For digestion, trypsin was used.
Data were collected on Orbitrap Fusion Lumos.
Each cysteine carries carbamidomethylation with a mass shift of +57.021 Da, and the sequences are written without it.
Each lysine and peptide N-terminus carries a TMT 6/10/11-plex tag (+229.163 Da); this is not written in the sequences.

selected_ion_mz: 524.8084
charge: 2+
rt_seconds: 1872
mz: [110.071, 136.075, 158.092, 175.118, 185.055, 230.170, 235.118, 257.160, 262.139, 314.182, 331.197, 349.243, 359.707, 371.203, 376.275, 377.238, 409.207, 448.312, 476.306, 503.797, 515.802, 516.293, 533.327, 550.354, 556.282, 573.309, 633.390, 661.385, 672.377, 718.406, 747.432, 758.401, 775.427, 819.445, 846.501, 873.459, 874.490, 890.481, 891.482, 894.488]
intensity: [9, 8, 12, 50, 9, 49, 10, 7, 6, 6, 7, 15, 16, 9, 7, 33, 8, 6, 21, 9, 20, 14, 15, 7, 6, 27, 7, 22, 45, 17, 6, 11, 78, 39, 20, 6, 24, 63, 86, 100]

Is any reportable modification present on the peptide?
No, none to report.

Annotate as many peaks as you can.
175.118 [y1 +R], 573.309 [y6], 672.377 [y7 +V], 377.238 [b1 +F], 476.306 [b2 +V], 533.327 [b3 +G], 661.385 [b4 +Q], 718.406 [b5 +G], 775.427 [b6 +G], 874.490 [b7 +V], 158.092 [y1-NH3], 257.160 [y2-NH3], 314.182 [y3-NH3], 371.203 [y4-NH3], 556.282 [y6-NH3], 758.401 [b6-NH3], 349.243 [a1], 448.312 [a2], 633.390 [a4], 747.432 [a6], 846.501 [a7], 515.802 [precursor-H2O++], 230.170 [intact tag]

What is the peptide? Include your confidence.
FVGQGGVR
Certainty: 0.99
Runners-up: -

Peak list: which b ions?
b1, b2, b3, b4, b5, b6 and b7.

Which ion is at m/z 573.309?
m/z 573.309 is y6: the last 6 residues (GQGGVR), charge 1+.

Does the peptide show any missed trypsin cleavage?
Missed cleavages: none.

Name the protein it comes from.
Uromodulin (UMOD, A0ABI7Z939), residues 207 to 214.